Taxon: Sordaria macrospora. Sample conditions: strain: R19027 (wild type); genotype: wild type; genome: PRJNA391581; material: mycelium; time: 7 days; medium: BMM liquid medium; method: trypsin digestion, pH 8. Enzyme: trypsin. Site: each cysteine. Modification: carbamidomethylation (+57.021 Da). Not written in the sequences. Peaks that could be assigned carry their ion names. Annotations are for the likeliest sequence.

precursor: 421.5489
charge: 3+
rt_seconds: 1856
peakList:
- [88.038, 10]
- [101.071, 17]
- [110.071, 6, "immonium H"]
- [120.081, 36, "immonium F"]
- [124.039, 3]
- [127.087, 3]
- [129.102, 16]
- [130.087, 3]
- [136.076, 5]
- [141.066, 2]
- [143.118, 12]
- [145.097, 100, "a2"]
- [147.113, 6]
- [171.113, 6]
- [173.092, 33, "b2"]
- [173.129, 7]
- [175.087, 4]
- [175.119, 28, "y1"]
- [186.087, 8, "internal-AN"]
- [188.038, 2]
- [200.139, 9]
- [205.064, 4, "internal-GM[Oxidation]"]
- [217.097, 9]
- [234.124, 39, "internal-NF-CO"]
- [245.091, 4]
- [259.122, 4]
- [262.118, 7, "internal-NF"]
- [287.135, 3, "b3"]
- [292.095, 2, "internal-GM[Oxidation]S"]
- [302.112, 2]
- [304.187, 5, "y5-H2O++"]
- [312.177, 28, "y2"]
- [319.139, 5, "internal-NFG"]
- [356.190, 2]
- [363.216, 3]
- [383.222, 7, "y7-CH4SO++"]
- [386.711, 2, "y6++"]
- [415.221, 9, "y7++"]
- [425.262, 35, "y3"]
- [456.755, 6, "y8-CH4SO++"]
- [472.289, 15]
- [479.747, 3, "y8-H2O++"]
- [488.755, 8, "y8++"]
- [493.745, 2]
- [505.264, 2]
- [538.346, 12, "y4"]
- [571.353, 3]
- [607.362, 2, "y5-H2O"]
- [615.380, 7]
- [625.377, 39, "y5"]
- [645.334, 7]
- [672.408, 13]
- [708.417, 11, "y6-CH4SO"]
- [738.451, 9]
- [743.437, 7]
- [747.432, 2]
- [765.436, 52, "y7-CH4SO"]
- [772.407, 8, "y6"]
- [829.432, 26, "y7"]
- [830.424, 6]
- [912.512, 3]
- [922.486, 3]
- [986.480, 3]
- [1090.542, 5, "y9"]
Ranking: {"TANFGM[Oxidation]SLLHR": "99%"}
Theoretical neutral mass: 1261.6237 Da | Bonds covered: 9 of 10 | Source protein: Presequence protease, mitochondrial (SMACR_03968, A0A8S9A362)